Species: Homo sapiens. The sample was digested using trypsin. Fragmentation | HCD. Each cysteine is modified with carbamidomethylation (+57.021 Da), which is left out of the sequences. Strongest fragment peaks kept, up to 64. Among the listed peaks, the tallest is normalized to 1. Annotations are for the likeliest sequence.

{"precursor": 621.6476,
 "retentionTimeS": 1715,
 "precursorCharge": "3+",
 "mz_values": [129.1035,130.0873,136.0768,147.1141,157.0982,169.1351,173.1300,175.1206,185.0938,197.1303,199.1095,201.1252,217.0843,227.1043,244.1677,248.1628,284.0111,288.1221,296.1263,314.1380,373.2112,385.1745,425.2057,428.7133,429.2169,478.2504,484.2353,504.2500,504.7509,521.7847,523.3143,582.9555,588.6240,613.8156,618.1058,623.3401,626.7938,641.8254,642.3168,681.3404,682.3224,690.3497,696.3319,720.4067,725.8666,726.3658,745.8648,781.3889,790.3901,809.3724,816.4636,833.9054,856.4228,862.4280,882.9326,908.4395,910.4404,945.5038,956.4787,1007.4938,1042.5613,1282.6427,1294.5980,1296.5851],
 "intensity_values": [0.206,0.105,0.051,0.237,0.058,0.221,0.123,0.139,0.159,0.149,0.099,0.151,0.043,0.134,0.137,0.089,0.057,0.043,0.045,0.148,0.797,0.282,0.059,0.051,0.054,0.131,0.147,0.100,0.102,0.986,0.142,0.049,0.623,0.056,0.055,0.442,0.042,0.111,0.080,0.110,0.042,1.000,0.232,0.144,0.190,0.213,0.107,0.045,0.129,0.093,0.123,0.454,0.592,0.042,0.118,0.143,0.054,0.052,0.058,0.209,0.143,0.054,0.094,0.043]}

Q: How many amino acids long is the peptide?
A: 17 amino acid residues.

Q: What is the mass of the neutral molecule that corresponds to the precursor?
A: It is 1861.921 Da, since (m/z − 1.00728) × 3 gives that value.

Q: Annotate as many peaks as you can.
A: y1-H2O at 129.10 | y1-NH3 at 130.09 | y1 at 147.11 | int(PS-CO) at 157.10 | a2 at 169.14 | int(PS) at 185.09 | b2 at 197.13 | int(PT) at 199.11 | int(SE) at 217.08 | int(PE) at 227.10 | int(SEA) at 288.12 | int(PSE-H2O) at 296.13 | int(PSE) at 314.14 | y3 at 373.21 | int(PSEA) at 385.17 | int(PPTE) at 425.21 | y7²⁺ at 428.71 | y7²⁺+i at 429.22 | y8²⁺ at 478.25 | y16³⁺ at 588.62 | y11²⁺ at 641.83 | y12-H2O²⁺ at 681.34 | y12²⁺ at 690.35 | y13²⁺ at 725.87 | y13²⁺+i at 726.37 | b14²⁺ at 745.86 | y14-H2O²⁺ at 781.39 | y14²⁺ at 790.39 | y15²⁺ at 833.91 | y7 at 856.42 | b9 at 908.44 | y11 at 1282.64

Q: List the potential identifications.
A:
- VPSEAPPTEVPDRDPEK (99%)